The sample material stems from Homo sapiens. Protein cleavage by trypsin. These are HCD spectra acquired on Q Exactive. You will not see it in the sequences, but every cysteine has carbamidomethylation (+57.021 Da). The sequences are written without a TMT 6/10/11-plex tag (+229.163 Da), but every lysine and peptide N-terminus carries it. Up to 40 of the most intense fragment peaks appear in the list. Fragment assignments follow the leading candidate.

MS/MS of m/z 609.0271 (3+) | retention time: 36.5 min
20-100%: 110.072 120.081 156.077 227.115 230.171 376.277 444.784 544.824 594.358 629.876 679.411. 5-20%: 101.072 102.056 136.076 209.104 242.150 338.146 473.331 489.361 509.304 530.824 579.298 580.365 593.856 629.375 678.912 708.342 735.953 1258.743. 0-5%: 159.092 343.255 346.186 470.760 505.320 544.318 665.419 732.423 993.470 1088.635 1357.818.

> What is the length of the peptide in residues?
13 residues.

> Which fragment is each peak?
629.88	b8^2
156.08	y1
110.07	immonium H
594.36	b7^2
544.82	b6^2
679.41	b9^2
230.17	intact tag
444.78	b4^2
227.12	y2
509.30	b5^2
101.07	immonium Q
209.10	y2-18
102.06	immonium E
1258.74	b8
338.15	y3-17
735.95	b10^2
242.15	int LQ
1357.82	b9
1088.64	b6

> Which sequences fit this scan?
1. SKVDEAVAVLQAH - 99%

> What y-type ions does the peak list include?
y1 and y2.